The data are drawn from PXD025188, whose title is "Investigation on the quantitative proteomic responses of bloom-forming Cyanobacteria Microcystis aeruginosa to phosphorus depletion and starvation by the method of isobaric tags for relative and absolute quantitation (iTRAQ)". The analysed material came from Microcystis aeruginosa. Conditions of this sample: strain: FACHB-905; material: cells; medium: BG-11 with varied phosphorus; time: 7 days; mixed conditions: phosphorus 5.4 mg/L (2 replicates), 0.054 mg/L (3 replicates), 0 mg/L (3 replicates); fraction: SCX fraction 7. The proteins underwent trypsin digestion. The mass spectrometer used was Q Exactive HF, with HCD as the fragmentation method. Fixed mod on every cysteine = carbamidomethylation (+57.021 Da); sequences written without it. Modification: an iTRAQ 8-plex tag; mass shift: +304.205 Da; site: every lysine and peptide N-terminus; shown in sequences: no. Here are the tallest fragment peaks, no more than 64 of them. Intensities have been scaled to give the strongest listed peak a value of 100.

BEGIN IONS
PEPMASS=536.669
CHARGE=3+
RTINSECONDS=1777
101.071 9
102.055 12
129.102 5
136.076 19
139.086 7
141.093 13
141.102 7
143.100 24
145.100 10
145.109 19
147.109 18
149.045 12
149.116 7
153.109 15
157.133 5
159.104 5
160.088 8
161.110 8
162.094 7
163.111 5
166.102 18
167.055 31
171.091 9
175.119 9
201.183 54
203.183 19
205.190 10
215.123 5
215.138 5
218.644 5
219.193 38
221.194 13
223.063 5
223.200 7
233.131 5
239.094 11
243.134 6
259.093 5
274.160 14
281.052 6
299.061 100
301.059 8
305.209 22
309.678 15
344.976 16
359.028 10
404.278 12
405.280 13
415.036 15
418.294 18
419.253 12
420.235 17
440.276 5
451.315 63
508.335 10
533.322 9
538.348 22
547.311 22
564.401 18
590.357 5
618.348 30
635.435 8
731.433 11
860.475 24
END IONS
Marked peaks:
  101.07 imm Q
  102.06 imm E
  305.21 intact tag
  419.25 b1
  451.32 y1
  547.31 b2
  564.40 y2
  590.36 a3
  618.35 b3
  635.44 y3
  731.43 b4
  860.48 b5
Proposed sequence: NQAIELALK, very high, 99%
Modified residues: only the fixed ones; Formula: C58[13C]14H126N18[15N]2O20; Calculated mass: 1606.9868 Da; Explained intensity: 24%; Source protein: Outer membrane efflux protein (MAE_14730, B0JUA7); Location: 95-103; Species: Microcystis aeruginosa; Observed mass: 1606.985 Da